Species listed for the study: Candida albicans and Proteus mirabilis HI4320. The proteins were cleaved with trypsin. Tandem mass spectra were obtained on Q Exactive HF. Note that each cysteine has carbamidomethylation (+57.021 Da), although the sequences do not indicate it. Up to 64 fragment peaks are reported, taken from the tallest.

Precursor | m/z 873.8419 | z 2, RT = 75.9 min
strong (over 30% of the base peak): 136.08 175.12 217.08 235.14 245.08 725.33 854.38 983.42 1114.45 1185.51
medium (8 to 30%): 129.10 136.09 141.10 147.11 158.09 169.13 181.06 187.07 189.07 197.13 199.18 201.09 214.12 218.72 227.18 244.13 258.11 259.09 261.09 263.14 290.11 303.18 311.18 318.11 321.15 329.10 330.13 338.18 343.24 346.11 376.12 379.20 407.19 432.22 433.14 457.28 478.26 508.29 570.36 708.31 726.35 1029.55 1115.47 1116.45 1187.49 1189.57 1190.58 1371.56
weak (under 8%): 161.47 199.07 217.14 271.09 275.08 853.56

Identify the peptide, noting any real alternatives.
DEMGEAMEEGCGIYR (99%)

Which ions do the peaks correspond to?
imm(Y) = 136.08; y1-NH3 = 158.09; y1 = 175.12; GE internal = 187.07; MG internal = 189.07; EA internal = 201.09; a2 = 217.08; b2 = 245.08; GEA internal = 258.11; EE internal = 259.09; EM internal = 261.09; EMG internal = 318.11; y2-NH3 = 321.15; y2 = 338.18; b3 = 376.12; b4 = 433.14; y4 = 508.29; y6-NH3 = 708.31; y6 = 725.33; y7 = 854.38; y8 = 983.42; y9 = 1114.45; y10 = 1185.51; y12 = 1371.56
Another precursor seems to contribute: VYSGVVNSGDTVLNPVK, charge 2, m/z 874.46; its peaks: y1 = 147.11; b2 = 263.14; y3 = 343.24; b4 = 407.19; y4 = 457.28; y5 = 570.36; y10 = 1029.55